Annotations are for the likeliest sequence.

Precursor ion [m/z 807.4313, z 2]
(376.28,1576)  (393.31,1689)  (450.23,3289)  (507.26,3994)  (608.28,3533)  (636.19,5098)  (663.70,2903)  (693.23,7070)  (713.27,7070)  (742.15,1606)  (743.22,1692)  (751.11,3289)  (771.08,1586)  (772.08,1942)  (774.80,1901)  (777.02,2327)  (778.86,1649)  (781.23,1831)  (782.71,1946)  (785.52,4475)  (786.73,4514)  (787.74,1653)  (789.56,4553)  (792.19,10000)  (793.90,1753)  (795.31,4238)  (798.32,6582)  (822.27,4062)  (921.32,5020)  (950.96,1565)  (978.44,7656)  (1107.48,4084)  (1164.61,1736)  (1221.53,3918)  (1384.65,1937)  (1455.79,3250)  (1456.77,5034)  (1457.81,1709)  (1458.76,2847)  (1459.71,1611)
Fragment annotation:
376.28: y1
393.31: b1
450.23: b2
507.26: y2
608.28: a3
636.19: y3 or b3
693.23: y4
792.19: y5
798.32: p-H2O++
822.27: b4
921.32: b5
978.44: y6
1107.48: b7
1164.61: y7
1221.53: y8
ID: (tmt)-YGWWVGEMK(tmt) (prob. 99%)
Mods: a TMT 6/10/11-plex tag on the N-terminus and a TMT 6/10/11-plex tag on K9
Molecular formula: C72[13C]8H114N14[15N]2O17S
Precursor error: +0.2 ppm
Bond coverage: 7 of 8
Protein: Src kinase-associated phosphoprotein 2 (Skap2, Q3UND0)
Residues: 333-341
Species: Mus musculus
Residues whose order the peaks leave open: G6-E7

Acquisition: Sample source (organism): Mus musculus. Protease for the digest: trypsin. How were the spectra acquired? On Orbitrap Fusion Lumos, using CID. Fragment masses are of low resolution, good to about 0.5 m/z.